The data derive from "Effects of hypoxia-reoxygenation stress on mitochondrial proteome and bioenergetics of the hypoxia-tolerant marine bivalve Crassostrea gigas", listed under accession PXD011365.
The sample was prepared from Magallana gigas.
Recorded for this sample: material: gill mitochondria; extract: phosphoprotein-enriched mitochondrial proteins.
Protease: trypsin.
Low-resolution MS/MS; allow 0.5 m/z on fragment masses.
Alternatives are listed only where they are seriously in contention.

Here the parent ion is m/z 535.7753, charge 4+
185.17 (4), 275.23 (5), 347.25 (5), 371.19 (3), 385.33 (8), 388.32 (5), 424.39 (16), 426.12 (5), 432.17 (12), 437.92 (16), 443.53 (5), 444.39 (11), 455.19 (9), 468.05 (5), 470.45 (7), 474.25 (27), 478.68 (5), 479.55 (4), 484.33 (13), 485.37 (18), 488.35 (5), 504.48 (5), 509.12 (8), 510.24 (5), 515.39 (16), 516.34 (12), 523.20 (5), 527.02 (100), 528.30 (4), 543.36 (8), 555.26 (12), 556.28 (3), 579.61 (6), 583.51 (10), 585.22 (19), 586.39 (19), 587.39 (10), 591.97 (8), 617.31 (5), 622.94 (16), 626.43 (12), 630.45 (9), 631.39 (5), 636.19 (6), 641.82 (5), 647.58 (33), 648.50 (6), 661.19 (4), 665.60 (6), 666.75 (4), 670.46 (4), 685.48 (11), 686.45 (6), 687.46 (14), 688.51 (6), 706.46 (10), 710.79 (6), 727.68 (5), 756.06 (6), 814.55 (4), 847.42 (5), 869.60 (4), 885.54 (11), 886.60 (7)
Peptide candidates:
1) MREIVHLQTGQC(cam)GNQIGAK (0.99)
Intensity explained: 27% | Bonds covered: 7 of 18 | Taxon: Magallana gigas | Stretches of unproven order: M1-T9, N14-Q15, G17-K19
Peak identities: {"275.23": "y3", "388.32": "y4", "424.39": "y8^2+", "432.17": "b11^3+", "485.37": "b12^3+", "488.35": "y9^2+", "555.26": "b9^2+", "583.51": "b10^2+", "585.22": "b15^3+", "630.45": "y6", "647.58": "b11^2+", "687.46": "y7", "688.51": "y7 isotope", "756.06": "b13^2+", "847.42": "y8"}